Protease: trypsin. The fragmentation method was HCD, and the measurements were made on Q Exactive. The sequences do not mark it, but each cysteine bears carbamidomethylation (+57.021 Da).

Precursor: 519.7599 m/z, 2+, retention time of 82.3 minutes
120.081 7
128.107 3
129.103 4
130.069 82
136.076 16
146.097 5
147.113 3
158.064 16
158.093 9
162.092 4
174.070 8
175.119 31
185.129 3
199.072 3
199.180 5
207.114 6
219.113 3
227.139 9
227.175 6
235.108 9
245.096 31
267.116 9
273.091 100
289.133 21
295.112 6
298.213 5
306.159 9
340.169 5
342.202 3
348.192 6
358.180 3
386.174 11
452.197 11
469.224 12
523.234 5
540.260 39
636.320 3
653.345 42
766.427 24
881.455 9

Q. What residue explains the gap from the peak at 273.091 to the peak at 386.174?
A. The spacing comes out at 113.083. That corresponds to leucine or isoleucine (L/I), residue mass 113.084.

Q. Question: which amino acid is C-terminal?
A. Arginine, R.

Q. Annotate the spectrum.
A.
130.07: a1+
136.08: immonium Y
158.06: b1+
158.09: y1-NH3+
175.12: y1+
185.13: internal LA
199.18: internal IL-CO
207.11: internal AY-CO
227.18: internal IL
235.11: internal AY
245.10: a2+
267.12: internal YM-CO
273.09: b2+
289.13: y2-NH3+
295.11: internal YM
298.21: internal ILA
306.16: y2+
342.20: internal DIL
348.19: internal LAY
358.18: a3+
386.17: b3+
452.20: y3-NH3+
469.22: y3+
523.23: y4-NH3+
540.26: y4+
636.32: y5-NH3+
653.35: y5+
766.43: y6+
881.46: y7+

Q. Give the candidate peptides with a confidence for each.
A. [Delta:H(2)C(2)]-MDILAYMR
Confidence in the match: 0.90